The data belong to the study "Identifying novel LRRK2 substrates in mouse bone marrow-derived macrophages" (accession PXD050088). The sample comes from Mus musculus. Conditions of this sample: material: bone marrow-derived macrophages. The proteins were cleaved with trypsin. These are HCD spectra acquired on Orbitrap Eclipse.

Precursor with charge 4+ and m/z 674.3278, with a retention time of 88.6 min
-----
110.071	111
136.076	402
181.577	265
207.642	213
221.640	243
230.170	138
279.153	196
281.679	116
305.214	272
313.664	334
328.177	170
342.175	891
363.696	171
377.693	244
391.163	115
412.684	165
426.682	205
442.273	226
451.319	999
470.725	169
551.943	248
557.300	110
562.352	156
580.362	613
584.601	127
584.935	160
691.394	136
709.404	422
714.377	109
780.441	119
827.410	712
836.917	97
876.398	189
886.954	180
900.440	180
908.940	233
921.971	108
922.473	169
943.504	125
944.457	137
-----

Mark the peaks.
451.319 is y1 | 342.175 is b4-H3PO4^2+ | 827.410 is b13-H3PO4^2+ | 580.362 is y2 | 709.404 is y3 | 136.076 is Y immonium | 313.664 is b3-H3PO4^2+ | 305.214 is whole tag | 377.693 is b5-H3PO4^2+ | 221.640 is b1^2+ | 908.940 is b14-H3PO4^2+ | 442.273 is b1 | 426.682 is b5^2+ | 279.153 is b2^2+ | 876.398 is b13^2+ | 922.473 is y13^2+ isotope | 470.725 is b7-H3PO4^2+ | 584.935 is b13^3+ isotope | 562.352 is y2-H2O | 944.457 is b15-H3PO4^2+ | 691.394 is y3-H2O | 584.601 is b13^3+ | 943.504 is y5 | 780.441 is y4 | 281.679 is y2-H2O^2+ | 391.163 is b4^2+ | 110.071 is H immonium | 557.300 is b2 | 921.971 is y13^2+

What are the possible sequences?
1. [TMTpro]-HDS[Phospho]GAADLERVTDYAEEK[TMTpro] (prob. 99%)

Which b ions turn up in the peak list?
b1, b2, b4, b5 and b13.

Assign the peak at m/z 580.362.
The ion y2 accounts for m/z 580.362: the last 2 residues (EK), charge 1+.

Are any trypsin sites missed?
The peptide has 1, after R10.